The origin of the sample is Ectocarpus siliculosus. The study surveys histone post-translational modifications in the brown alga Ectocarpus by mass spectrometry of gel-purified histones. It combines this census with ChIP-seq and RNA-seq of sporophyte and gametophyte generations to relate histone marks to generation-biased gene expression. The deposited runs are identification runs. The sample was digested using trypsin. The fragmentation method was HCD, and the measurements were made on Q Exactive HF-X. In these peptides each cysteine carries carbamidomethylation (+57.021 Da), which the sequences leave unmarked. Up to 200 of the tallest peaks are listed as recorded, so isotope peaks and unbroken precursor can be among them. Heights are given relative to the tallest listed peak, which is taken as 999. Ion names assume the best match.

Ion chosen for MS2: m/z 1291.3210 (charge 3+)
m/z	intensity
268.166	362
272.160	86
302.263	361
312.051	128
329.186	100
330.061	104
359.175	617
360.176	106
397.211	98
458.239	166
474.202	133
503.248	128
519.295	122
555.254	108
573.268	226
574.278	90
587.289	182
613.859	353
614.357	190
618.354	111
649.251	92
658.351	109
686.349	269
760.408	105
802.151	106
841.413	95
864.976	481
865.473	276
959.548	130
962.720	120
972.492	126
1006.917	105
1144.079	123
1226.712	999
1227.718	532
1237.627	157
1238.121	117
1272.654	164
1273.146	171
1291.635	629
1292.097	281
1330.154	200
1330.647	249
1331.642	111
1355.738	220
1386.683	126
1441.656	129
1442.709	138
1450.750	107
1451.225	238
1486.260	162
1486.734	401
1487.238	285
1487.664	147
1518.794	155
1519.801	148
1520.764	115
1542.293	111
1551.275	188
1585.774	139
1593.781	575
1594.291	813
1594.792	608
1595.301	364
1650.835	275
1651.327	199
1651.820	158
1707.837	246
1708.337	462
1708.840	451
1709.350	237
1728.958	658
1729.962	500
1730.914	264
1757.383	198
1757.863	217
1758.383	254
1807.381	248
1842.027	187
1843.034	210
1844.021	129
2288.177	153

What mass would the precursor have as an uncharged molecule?
Result 3870.941 Da; calc: (m/z − 1.00728) × 3.

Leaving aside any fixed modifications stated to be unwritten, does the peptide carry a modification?
None.

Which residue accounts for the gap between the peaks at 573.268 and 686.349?
Gap 113.081: leucine or isoleucine (L/I), residue mass 113.084.

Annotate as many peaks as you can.
int PGL	268.166
b(3)	359.175
b(3) isotope	360.176
b(4)	458.239
int CVVD	474.202
int PIYE	503.248
y(4)	519.295
b(5)-H2O	555.254
b(5)	573.268
y(11)++	613.859
y(11)++ isotope	614.357
y(5)	618.354
a(6)	658.351
b(6)	686.349
y(15)++	864.976
y(15)++ isotope	865.473
y(8)	959.548
b(9)	972.492
y(20)++	1144.079
y(11)	1226.712
y(11) isotope	1227.718
y(22)++	1272.654
y(22)++ isotope	1273.146
y(23)++	1330.154
y(23)++ isotope	1330.647
y(12)	1355.738
y(24)++	1386.683
y(25)++	1450.750
y(26)++	1486.260
y(13)	1518.794
y(13) isotope	1519.801
b(14)	1585.774
y(28)++	1593.781
y(28)++ isotope	1594.291
y(28)++ 2nd isotope	1594.792
y(28)++ 3rd isotope	1595.301
y(30)++	1707.837
y(30)++ isotope	1708.337
y(30)++ 2nd isotope	1708.840
y(30)++ 3rd isotope	1709.350
y(15)	1728.958
y(15) isotope	1729.962
y(31)++	1757.383
y(16)	1842.027
y(16) isotope	1843.034

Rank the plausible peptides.
VCVVDISQAQIDAWNTDDLPIYEPGLLEVVKESR, probability 99%

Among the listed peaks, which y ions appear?
y4, y5, y8, y11, y12, y13, y15, y16, y20, y22, y23, y24, y25, y26, y28, y30 and y31.

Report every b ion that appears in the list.
b3, b4, b5, b6, b9 and b14.